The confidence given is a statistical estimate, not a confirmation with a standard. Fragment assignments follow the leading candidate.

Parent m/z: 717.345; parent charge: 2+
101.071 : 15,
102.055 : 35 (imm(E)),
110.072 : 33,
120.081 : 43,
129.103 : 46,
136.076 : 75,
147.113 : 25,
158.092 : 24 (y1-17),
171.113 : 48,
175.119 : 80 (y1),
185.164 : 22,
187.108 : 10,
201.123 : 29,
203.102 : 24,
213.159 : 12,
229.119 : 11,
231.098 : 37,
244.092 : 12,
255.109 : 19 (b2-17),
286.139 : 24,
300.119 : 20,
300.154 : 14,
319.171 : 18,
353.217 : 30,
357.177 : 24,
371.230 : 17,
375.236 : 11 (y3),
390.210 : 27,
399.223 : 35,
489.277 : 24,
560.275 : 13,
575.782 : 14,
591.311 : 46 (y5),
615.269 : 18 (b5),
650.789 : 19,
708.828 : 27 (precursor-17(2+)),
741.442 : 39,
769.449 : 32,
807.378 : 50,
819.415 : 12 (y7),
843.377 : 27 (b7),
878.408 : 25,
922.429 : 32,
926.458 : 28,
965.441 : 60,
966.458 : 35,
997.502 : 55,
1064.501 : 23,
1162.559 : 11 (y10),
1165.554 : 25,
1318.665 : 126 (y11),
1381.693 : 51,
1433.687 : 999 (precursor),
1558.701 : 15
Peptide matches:
1. DRVEDLDSEVTR - 99%
Mods: none | Molecular formula: C57H96N18O25 | Explained intensity: 55% | Bond coverage: 6 of 11 | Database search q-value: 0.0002 | Protein: Vesicle transport v-SNARE N-terminal domain-containing protein (Tb07.33N13.370, Q582L5) | Measured neutral mass: 1432.675 Da

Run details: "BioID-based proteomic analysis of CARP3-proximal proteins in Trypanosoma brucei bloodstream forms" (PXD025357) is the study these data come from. Sample: Trypanosoma brucei. Recorded for this sample: material: cells; time: bloodstream form. Cleavage enzyme: trypsin. The instrument in this experiment was Q Exactive. Processing: isotope clusters collapsed and converted to charge 1; other peaks left as measured.